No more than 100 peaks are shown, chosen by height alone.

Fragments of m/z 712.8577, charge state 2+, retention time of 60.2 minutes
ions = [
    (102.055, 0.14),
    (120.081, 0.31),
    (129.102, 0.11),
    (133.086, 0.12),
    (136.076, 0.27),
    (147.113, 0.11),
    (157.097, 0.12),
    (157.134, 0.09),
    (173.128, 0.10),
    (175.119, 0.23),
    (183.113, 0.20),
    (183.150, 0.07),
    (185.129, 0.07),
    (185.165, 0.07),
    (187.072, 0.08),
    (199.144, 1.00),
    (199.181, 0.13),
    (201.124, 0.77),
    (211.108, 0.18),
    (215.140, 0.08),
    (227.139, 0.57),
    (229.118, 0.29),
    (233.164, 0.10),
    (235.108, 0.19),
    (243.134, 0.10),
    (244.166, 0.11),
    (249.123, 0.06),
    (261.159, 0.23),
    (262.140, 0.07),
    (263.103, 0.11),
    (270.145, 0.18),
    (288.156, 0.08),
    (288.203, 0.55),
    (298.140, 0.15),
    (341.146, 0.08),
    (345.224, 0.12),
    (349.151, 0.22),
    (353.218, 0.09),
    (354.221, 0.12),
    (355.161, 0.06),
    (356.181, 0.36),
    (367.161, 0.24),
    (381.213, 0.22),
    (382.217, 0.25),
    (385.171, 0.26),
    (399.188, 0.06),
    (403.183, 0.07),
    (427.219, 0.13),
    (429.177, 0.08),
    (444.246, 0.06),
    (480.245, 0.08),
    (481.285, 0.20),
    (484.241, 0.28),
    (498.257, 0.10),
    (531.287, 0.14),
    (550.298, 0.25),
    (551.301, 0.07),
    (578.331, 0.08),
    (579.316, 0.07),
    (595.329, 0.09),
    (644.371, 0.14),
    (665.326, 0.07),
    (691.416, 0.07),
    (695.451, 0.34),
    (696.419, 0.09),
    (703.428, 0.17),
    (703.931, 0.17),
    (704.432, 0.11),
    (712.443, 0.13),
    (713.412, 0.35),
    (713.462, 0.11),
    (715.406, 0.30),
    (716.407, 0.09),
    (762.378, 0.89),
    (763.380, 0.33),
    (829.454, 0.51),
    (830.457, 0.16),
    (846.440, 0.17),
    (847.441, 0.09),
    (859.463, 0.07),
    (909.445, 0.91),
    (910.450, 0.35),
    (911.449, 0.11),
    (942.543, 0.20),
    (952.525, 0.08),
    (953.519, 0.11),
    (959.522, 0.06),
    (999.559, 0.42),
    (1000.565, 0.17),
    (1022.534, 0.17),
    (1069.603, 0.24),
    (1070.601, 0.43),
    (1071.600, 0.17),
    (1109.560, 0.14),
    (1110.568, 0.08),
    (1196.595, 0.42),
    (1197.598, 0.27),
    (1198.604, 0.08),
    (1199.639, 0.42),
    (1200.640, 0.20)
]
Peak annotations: 102.055 = a_1, 120.081 = F immonium, 175.119 = y_1, 201.124 = a_2, 211.108 = b_2-H2O, 229.118 = b_2, 288.156 = a_3, 288.203 = y_2, 298.140 = b_3-H2O, 385.171 = b_4-H2O, 403.183 = b_4, 498.257 = b_5-H2O, 550.298 = y_4, 551.301 = y_4 isotope, 665.326 = y_5, 762.378 = y_6, 763.380 = y_6 isotope, 909.445 = y_7, 910.450 = y_7 isotope, 911.449 = y_7 2nd isotope, 1022.534 = y_8, 1109.560 = y_9, 1110.568 = y_9 isotope, 1196.595 = y_10, 1197.598 = y_10 isotope, 1198.604 = y_10 2nd isotope
Proposed peptides:
- EVSSIFPDFDLR (confidence 0.99)
Modified residues: none
Theoretical neutral mass: 1423.6983 Da
Intensity explained: 36%
Backbone bonds with an ion: 9 of 11
Protein: Sll1186 protein (sll1186, P72847)
Position in protein: 171-182
Precursor neutral mass: 1423.701 Da
Residues whose order the peaks leave open: E1-V2, F9-D10

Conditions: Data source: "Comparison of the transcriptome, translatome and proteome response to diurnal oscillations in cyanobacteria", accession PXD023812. Biological source: Synechocystis sp. PCC 6803 substr. GT-I. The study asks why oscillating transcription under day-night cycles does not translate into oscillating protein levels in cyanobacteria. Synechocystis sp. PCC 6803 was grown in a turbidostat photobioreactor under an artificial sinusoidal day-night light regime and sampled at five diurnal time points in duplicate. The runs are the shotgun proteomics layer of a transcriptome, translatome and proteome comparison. Conditions of this sample: strain: PCC 6803 substrain GT-I; material: cells; medium: BG-11; setting: turbidostat photobioreactor, artificial day-night light regime, 7% CO2. Protease: trypsin. The instrument was Q Exactive HF, and the fragmentation method was HCD.